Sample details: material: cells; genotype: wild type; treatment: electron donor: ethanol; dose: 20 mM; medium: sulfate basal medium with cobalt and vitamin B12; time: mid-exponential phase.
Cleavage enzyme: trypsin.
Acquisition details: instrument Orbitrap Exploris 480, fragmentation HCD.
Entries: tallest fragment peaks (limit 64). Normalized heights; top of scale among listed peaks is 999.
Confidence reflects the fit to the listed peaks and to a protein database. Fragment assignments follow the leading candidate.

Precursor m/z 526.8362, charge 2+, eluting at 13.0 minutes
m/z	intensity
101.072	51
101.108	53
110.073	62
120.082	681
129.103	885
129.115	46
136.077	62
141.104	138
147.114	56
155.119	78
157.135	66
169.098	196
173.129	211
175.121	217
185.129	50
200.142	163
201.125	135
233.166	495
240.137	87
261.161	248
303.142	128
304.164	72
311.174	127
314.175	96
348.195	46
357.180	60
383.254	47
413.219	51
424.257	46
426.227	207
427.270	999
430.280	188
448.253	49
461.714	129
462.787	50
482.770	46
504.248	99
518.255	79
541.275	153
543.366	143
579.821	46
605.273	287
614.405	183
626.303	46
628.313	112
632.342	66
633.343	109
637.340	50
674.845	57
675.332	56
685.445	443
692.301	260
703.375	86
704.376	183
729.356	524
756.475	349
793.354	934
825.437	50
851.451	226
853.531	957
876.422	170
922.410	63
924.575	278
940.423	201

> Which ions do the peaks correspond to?
175.121	y1
430.280	y4
543.366	y5
614.405	y6
685.445	y7
756.475	y8
853.531	y9
427.270	y9++
924.575	y10
462.787	y10++
200.142	b2
101.108	a1
240.137	internal-APA
311.174	internal-APAA
424.257	internal-PAAAL
129.115	R immonium

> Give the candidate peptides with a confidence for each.
- KAPAAALGVVR (confidence 99%)
Likely co-fragmented peptide: SLFAKAEER (2+), giving b2 201.125, y2 304.164, b3 348.195, y4 504.248, y5 632.342, y6 703.375